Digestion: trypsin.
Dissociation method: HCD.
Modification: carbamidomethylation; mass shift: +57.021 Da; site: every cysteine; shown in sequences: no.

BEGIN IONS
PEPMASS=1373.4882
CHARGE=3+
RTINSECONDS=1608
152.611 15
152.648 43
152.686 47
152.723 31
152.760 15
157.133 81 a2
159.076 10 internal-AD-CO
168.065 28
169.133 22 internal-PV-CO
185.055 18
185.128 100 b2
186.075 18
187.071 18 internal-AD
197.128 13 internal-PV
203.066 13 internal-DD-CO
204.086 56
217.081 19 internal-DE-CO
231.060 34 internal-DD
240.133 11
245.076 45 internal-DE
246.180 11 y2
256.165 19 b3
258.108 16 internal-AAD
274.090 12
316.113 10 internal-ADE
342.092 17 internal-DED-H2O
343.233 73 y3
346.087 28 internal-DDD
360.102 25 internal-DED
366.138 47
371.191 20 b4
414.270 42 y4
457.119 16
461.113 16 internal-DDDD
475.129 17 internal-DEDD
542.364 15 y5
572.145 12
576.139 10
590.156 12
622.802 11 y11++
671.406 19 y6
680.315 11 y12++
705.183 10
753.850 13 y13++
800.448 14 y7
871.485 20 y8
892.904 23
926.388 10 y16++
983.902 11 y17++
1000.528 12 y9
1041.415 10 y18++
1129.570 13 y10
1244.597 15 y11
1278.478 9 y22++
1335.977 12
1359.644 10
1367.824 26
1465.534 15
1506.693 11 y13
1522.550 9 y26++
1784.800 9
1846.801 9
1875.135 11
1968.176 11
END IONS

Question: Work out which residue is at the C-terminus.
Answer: It is lysine (K).

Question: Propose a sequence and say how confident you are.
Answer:
1) LAADEDDDDDDEEDDDEDDDDDDFDDEEAEEKAPVK - 0.99

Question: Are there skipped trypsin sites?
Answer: Missed sites: 1, after K32.

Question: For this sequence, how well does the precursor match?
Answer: -1.3 ppm, based on a calculated m/z of 1373.4901.

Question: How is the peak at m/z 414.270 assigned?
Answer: Ion y4 is the peak at m/z 414.270: the last 4 residues (APVK), charge 1+.

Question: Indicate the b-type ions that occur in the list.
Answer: b2, b3 and b4.